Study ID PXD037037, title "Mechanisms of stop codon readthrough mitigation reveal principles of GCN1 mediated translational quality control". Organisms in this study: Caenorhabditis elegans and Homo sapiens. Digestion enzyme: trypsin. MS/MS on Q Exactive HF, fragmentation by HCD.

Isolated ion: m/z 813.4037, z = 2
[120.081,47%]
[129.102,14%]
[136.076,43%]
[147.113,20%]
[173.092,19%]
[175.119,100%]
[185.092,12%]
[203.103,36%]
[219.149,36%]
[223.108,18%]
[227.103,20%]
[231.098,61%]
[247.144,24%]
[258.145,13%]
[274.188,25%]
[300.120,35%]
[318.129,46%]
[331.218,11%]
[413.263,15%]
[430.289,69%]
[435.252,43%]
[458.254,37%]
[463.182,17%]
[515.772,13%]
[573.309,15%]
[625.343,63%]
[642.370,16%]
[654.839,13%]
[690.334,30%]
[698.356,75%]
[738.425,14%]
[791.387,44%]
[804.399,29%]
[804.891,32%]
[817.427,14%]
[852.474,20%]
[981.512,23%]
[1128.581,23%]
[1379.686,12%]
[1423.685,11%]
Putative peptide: TESYFENLPDRVR
Est. probability: 99%
Bond coverage: 8 of 12
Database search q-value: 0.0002
Organism: Caenorhabditis elegans
Observed mass: 1624.793 Da
Residues the ladder does not order: T1-E2, F5-E6, N7-L8, P9-D10
Matched peaks:
[120.081,47%] <imm(F)>
[129.102,14%] <?>
[136.076,43%] <imm(Y)>
[147.113,20%] <?>
[173.092,19%] <?>
[175.119,100%] <y1>
[185.092,12%] <?>
[203.103,36%] <a2>
[219.149,36%] <?>
[223.108,18%] <?>
[227.103,20%] <?>
[231.098,61%] <b2>
[247.144,24%] <?>
[258.145,13%] <?>
[274.188,25%] <y2>
[300.120,35%] <b3-H2O>
[318.129,46%] <b3>
[331.218,11%] <?>
[413.263,15%] <y3-NH3>
[430.289,69%] <y3>
[435.252,43%] <y7^2>
[458.254,37%] <?>
[463.182,17%] <b4-H2O>
[515.772,13%] <?>
[573.309,15%] <y9^2>
[625.343,63%] <y5-NH3>
[642.370,16%] <y5>
[654.839,13%] <y10^2>
[690.334,30%] <?>
[698.356,75%] <y11^2>
[738.425,14%] <y6-NH3>
[791.387,44%] <?>
[804.399,29%] <parent-H2O^2>
[804.891,32%] <parent-NH3^2>
[817.427,14%] <?>
[852.474,20%] <y7-NH3>
[981.512,23%] <y8-NH3>
[1128.581,23%] <y9-NH3>
[1379.686,12%] <?>
[1423.685,11%] <?>